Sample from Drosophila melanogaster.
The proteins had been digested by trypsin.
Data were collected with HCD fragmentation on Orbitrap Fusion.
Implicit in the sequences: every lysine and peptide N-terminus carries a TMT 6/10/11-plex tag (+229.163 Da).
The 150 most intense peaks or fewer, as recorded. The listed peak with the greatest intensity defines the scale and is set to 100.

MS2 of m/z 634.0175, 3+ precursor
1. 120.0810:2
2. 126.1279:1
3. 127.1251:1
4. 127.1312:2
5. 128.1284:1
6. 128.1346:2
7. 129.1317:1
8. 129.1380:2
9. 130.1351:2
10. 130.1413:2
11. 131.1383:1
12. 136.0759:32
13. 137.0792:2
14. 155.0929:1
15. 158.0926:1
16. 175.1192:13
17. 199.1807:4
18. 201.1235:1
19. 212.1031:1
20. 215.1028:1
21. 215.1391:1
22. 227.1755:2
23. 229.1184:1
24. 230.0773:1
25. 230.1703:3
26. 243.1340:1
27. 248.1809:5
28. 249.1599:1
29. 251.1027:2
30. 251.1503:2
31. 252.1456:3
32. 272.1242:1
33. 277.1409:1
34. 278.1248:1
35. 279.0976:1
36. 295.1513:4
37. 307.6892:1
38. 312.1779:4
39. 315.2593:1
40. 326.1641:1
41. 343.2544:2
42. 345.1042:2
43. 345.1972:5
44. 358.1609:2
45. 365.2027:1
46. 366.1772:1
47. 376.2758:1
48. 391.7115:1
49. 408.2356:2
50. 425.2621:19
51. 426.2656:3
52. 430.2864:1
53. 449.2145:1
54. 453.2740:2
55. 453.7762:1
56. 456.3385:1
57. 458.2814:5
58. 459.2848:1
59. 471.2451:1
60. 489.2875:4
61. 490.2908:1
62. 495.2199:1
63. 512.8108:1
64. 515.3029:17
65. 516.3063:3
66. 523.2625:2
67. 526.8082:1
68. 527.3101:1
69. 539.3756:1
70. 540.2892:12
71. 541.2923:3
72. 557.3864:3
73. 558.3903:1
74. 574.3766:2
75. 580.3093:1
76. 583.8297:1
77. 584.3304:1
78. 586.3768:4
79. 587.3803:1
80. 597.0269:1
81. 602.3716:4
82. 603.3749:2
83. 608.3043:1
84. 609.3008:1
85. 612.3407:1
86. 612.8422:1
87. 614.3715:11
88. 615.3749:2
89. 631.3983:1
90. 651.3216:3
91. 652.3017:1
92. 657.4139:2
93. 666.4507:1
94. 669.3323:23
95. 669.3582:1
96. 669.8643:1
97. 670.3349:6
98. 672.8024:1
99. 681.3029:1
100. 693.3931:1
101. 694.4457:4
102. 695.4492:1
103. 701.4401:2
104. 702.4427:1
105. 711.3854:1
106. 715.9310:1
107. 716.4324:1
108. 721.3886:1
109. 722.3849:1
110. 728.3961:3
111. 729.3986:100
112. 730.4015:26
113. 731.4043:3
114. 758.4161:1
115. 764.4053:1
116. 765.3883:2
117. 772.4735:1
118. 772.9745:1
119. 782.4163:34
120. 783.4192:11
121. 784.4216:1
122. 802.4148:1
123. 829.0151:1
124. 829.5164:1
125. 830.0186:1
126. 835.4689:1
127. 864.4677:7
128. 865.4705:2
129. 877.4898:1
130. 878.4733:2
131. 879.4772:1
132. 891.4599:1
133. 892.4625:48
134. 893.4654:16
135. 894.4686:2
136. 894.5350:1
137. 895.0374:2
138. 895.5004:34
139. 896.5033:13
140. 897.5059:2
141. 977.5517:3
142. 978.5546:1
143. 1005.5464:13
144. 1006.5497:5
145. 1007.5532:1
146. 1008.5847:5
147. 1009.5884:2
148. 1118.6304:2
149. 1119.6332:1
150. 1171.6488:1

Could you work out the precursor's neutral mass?
Using (m/z − 1.00728) × 3, the mass is 1899.031 Da.

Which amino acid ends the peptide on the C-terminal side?
Arginine [R].

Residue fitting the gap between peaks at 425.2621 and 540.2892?
That is a gap of 115.0271, so it matches aspartate (D) (residue mass 115.0269).

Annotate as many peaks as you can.
m/z 175.1192: y1+ +R
m/z 312.1779: y2+ +H
m/z 425.2621: y3+ +L
m/z 540.2892: y4+ +D
m/z 669.3323: y5+ +E
m/z 782.4163: y6+ +L
m/z 391.7115: y6++
m/z 895.5004: y7+ +L
m/z 1008.5847: y8+ +I
m/z 1171.6488: y9+ +Y
m/z 345.1972: b1+ +D
m/z 458.2814: b2+ +L
m/z 515.3029: b3+ +G
m/z 614.3715: b4+ +V
m/z 729.3986: b5+ +D
m/z 892.4625: b6+ +Y
m/z 1005.5464: b7+ +I
m/z 1118.6304: b8+ +L
m/z 158.0926: y1-NH3+
m/z 295.1513: y2-NH3+
m/z 408.2356: y3-NH3+
m/z 523.2625: y4-NH3+
m/z 651.3216: y5-H2O+
m/z 652.3017: y5-NH3+
m/z 326.1641: y5-H2O++
m/z 764.4053: y6-H2O+
m/z 765.3883: y6-NH3+
m/z 877.4898: y7-H2O+
m/z 878.4733: y7-NH3+
m/z 711.3854: b5-H2O+
m/z 430.2864: a2+
m/z 586.3768: a4+
m/z 864.4677: a6+
m/z 977.5517: a7+
m/z 199.1807: IL-CO internal
m/z 201.1235: DL-CO internal
m/z 215.1028: VD internal
m/z 215.1391: LE-CO internal
m/z 227.1755: IL internal
m/z 229.1184: DL internal
m/z 243.1340: LE internal
m/z 251.1027: DY-CO internal
m/z 251.1503: LH internal
m/z 272.1242: GVD internal
m/z 279.0976: DY internal
m/z 358.1609: LED internal
m/z 366.1772: DLH internal
m/z 471.2451: LLED internal
m/z 495.2199: EDLH internal
m/z 136.0759: imm(Y)
m/z 230.1703: whole tag
m/z 126.1279: tag reporter
m/z 127.1251: tag reporter
m/z 127.1312: tag reporter
m/z 128.1284: tag reporter
m/z 128.1346: tag reporter
m/z 129.1317: tag reporter
m/z 129.1380: tag reporter
m/z 130.1351: tag reporter
m/z 130.1413: tag reporter
m/z 131.1383: tag reporter
m/z 137.0792: imm(Y) isotope
m/z 426.2656: y3+ isotope
m/z 459.2848: b2+ isotope
m/z 516.3063: b3+ isotope
m/z 541.2923: y4+ isotope
m/z 587.3803: a4+ isotope
m/z 615.3749: b4+ isotope
m/z 670.3349: y5+ isotope
m/z 730.4015: b5+ isotope
m/z 731.4043: b5+ 2nd isotope
m/z 783.4192: y6+ isotope
m/z 784.4216: y6+ 2nd isotope
m/z 865.4705: a6+ isotope
m/z 879.4772: y7-NH3+ isotope
m/z 893.4654: b6+ isotope
m/z 894.4686: b6+ 2nd isotope
m/z 896.5033: y7+ isotope
m/z 897.5059: y7+ 2nd isotope
m/z 978.5546: a7+ isotope
m/z 1006.5497: b7+ isotope
m/z 1007.5532: b7+ 2nd isotope
m/z 1009.5884: y8+ isotope
m/z 1119.6332: b8+ isotope

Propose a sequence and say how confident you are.
DLGVDYILLEDLHR
Assignment confidence: 0.99

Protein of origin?
IP12379p (Q29QT8), residues 138 to 151 (not unique: other genes encoding it, 1).